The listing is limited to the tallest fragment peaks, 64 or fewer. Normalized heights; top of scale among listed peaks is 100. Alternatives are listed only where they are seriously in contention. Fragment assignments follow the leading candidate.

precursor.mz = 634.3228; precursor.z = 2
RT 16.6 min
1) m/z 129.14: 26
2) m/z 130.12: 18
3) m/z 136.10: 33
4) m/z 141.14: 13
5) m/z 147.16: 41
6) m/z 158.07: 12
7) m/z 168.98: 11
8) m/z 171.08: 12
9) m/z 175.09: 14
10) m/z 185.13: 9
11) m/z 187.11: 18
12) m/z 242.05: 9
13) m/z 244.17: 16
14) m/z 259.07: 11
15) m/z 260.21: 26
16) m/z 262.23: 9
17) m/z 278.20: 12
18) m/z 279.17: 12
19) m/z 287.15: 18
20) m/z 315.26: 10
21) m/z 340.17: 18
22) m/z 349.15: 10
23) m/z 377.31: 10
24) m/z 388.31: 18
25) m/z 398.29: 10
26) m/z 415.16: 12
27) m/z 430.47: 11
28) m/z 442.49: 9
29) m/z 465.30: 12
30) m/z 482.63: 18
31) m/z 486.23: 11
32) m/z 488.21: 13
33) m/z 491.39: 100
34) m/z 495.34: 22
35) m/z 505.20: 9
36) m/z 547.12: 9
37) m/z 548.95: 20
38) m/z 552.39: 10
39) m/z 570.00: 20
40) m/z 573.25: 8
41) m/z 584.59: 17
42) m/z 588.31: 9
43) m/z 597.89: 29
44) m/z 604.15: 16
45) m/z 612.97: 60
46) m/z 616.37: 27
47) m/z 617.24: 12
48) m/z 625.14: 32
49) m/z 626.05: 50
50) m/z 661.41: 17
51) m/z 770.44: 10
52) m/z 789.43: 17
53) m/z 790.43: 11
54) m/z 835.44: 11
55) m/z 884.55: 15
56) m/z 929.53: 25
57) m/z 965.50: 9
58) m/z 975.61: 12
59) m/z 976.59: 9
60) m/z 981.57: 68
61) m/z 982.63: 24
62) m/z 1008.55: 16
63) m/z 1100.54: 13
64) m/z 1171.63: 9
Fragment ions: 129.14 y1-18; 147.16 y1; 158.07 b2; 259.07 a3; 260.21 y2; 287.15 b3; 486.23 y4; 491.39 y8(2+); 625.14 precursor-18(2+); 770.44 y6; 884.55 y7; 981.57 y8; 982.63 y8 M+1; 1008.55 b9
Hits:
- [+43.0058]-GGEPNQRPELK: 0.85
Modifications: carbamylation on the N-terminus | Chemical formula: C52H86N18O19 | Calculated mass: 1266.6317 Da | Precursor error: -0.5 ppm | Intensity explained: 34% | Bonds covered: 7 of 10 | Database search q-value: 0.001 | Observed mass: 1266.631 Da | Stretches of unproven order: G1-G2, Q6-R7, P8-E9

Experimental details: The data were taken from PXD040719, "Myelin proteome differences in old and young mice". Sample organism: Mus musculus. The peptides come from proteins digested with trypsin. Instrument: Orbitrap Fusion Lumos, HCD. Low-resolution MS/MS; allow 0.5 m/z on fragment masses.